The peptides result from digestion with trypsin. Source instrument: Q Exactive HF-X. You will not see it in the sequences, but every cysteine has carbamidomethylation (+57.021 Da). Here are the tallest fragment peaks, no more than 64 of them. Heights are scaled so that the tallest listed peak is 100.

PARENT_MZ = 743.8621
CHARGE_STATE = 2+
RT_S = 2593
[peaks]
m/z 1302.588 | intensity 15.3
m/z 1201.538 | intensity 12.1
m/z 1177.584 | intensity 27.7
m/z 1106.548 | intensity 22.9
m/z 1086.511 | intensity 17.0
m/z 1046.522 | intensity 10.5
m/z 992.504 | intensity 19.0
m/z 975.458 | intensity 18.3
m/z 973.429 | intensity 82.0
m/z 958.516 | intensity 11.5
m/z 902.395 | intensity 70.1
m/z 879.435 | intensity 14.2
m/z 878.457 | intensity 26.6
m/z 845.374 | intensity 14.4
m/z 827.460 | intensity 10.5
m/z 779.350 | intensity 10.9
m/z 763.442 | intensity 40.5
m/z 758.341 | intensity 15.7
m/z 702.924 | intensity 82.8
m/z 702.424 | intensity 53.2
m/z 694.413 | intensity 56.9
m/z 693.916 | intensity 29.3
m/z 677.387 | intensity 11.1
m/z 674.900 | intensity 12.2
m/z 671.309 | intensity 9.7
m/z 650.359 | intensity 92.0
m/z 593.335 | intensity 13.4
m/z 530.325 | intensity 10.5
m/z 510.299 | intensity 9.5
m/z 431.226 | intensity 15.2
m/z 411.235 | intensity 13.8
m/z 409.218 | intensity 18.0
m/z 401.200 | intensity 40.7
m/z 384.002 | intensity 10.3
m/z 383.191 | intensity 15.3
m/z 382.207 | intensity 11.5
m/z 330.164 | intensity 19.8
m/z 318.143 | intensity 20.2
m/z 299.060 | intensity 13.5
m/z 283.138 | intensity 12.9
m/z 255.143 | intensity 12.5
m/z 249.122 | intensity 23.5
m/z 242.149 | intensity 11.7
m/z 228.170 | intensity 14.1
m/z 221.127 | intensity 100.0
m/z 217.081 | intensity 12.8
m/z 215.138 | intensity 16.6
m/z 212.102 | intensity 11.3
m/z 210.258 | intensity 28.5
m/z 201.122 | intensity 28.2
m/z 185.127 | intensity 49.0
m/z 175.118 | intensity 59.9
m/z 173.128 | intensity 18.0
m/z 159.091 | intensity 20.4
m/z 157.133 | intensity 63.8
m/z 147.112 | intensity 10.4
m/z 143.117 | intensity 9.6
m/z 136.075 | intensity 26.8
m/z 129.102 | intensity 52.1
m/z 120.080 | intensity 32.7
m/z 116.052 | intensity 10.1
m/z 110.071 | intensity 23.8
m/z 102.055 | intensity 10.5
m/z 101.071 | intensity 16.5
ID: AITDIAGSSAYFDR
Match confidence: 99%
Formula: C65H99N17O23 | Error: -0.2 ppm | Intensity explained: 33% | Bonds covered: 9 of 13 | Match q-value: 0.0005 | Order not shown by the fragments: A1-I2, A10-D13
Identified fragments: immonium F 120.080, immonium Y 136.075, a2 157.133, y1 175.118, b2 185.127, int. IAG 242.149, int. ITD 330.164, b4-18 383.191, b4 401.200, y5 671.309, y6 758.341, y7 845.374, y8 902.395, y9 973.429, y10 1086.511, y11 1201.538, y12 1302.588